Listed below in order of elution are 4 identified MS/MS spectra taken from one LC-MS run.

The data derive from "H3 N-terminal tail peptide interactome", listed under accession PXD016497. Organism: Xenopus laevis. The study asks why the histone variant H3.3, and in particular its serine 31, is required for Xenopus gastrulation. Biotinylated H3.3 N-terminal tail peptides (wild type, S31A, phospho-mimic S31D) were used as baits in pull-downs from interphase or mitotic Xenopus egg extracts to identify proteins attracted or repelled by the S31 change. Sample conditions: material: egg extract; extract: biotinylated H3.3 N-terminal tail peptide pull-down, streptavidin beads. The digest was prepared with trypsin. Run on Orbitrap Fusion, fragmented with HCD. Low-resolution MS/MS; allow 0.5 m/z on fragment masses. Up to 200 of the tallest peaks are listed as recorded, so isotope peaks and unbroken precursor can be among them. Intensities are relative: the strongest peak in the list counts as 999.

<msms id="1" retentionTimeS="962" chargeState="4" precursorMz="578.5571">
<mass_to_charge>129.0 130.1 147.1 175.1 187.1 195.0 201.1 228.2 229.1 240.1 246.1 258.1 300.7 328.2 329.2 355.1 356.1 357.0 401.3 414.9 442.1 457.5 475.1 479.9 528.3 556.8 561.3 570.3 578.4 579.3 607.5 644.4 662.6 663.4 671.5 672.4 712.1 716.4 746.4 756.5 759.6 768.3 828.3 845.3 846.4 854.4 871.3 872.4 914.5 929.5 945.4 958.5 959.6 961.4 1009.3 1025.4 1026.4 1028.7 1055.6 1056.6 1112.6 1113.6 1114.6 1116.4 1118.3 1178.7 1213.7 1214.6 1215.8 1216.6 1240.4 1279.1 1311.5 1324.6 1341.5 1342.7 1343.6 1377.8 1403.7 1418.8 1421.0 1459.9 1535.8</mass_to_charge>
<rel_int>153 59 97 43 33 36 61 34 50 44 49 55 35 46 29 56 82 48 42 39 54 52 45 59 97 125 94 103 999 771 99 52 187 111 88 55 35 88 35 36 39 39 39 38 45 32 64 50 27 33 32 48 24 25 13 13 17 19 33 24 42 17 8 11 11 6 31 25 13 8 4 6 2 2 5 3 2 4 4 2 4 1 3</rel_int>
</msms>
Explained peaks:
147.1	y1
716.4	y6
845.3	y7
958.5	y8
479.9	y8++
1055.6	y9
528.3	y9++
1112.6	y10
556.8	y10++
1213.7	y11
607.5	y11++
1341.5	y12
671.5	y12++
756.5	y14++
871.3	b8
129.0	y1-H2O
828.3	y7-NH3
712.1	y13-H2O++
854.4	b8-NH3
846.4	b16-H2O++
959.6	y8 isotope
1056.6	y9 isotope
1113.6	y10 isotope
1214.6	y11 isotope
ID: KSPMVEQAVQTGPLENQAQKK
Confidence: 99%
Formula: C98H167N29O33S
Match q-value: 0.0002

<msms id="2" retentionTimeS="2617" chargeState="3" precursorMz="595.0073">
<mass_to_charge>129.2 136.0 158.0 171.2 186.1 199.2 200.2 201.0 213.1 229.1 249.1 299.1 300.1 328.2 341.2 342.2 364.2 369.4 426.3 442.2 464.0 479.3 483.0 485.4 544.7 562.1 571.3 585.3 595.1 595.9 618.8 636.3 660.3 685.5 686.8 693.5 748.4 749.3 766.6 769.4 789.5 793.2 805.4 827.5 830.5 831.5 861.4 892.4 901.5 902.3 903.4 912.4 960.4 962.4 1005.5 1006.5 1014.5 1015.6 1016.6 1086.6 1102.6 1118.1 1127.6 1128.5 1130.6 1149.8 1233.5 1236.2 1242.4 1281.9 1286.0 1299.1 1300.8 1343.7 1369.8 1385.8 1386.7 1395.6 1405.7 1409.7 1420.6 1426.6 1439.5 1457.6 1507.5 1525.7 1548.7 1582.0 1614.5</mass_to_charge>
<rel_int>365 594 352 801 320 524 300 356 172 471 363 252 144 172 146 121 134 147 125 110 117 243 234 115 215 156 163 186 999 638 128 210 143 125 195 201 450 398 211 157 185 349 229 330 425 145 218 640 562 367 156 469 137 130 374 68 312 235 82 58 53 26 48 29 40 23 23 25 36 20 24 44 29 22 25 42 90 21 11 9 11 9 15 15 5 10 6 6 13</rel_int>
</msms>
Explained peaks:
660.3	y6
830.5	y8
901.5	y9
1014.5	y10
1127.6	y11
1385.8	y14
693.5	y14++
793.2	y16++
199.2	b2
485.4	b5
769.4	b8
129.2	y1-H2O
328.2	y3-H2O
571.3	y5-H2O
171.2	a2
442.2	b9++ or y9-H2O++
562.1	y17+++ or b12++
831.5	y8 isotope
902.3	y9 isotope
1015.6	y10 isotope
1128.5	y11 isotope
ID: VVAQSGNIIAGIANEAKK
Confidence: 90%
Formula: C77H135N23O25
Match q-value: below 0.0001

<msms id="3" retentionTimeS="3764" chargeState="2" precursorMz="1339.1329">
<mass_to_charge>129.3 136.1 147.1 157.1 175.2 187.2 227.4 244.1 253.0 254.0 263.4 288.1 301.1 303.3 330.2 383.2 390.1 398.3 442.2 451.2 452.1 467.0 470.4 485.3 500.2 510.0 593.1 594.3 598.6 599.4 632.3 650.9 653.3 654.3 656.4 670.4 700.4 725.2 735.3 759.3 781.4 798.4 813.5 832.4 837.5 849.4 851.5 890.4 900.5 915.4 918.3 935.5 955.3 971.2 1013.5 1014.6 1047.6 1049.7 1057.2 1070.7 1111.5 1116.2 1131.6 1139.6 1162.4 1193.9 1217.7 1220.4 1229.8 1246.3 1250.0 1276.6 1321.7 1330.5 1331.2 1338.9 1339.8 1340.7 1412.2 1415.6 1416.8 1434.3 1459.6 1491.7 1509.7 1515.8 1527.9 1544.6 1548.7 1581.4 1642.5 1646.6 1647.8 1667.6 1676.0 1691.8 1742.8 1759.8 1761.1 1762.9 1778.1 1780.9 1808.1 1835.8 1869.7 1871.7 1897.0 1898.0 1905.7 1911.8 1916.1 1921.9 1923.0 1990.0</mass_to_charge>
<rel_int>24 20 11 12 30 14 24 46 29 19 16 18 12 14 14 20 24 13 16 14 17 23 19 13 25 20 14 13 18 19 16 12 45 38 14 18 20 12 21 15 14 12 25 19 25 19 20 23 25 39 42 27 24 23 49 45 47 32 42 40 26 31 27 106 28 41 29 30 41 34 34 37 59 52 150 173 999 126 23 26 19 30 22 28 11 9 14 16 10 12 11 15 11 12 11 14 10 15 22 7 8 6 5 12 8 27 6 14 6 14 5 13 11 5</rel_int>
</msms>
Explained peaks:
175.2	y1
451.2	y3
813.5	y6
1013.5	y8
1229.8	y10
1415.6	y11
1544.6	y12
1759.8	y14
1897.0	y15
1070.7	y17++
1246.3	y20++
187.2	b2
653.3	b6
781.4	b7
918.3	b8
157.1	y1-H2O
1111.5	y9-NH3
1742.8	y14-NH3
383.2	b4-H2O
1646.6	b14-H2O
890.4	a8
1330.5	precursor-H2O++
136.1	immonium Y
ID: SVTIHDQHNTEWTDLSSQFYLR
Confidence: 99%
Formula: C118H173N33O39
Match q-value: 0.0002

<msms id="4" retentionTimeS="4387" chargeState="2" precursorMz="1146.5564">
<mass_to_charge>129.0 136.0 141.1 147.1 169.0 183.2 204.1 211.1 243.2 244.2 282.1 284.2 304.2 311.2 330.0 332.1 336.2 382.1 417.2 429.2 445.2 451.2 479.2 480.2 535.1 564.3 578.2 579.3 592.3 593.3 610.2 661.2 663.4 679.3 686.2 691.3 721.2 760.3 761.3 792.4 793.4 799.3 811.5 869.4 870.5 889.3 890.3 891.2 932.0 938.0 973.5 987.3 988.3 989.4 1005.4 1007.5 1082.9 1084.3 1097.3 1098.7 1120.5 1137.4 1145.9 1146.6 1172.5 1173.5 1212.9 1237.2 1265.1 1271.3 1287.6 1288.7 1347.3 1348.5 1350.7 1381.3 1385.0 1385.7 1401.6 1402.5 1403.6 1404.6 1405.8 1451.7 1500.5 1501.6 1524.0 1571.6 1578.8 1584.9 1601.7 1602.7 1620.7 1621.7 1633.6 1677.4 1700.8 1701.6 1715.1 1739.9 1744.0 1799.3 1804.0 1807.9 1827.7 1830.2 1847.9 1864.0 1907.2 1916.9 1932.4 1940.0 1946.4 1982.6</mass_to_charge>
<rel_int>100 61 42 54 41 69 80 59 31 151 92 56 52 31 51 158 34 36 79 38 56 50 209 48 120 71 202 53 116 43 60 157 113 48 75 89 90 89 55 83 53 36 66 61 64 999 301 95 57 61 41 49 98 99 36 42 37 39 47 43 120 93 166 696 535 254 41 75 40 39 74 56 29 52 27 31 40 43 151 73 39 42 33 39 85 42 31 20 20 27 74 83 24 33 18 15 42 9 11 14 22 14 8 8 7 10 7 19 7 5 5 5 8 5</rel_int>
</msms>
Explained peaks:
147.1	y1
204.1	y2
535.1	y5
721.2	y7
889.3	y9
988.3	y10
1172.5	y12
1401.6	y14
1500.5	y15
1601.7	y16
1700.8	y17
211.1	b2
282.1	b3
445.2	b4
592.3	b5
691.3	b6
792.4	b7
1005.4	b9
1120.5	b10
129.0	y1-H2O
1385.7	b13-H2O
183.2	a2
417.2	a4
564.3	a5
663.4	a6
578.2	y12-H2O++ or y12-NH3++
1137.4	precursor-H2O++
136.0	immonium Y
593.3	b5 isotope
793.4	b7 isotope
890.3	y9 isotope
1173.5	y12 isotope
1402.5	y14 isotope
1501.6	y15 isotope
1602.7	y16 isotope
1701.6	y17 isotope
ID: IPAYFVTVNDPSVPAGEDTDGK
Confidence: 99%
Formula: C102H154N24O36
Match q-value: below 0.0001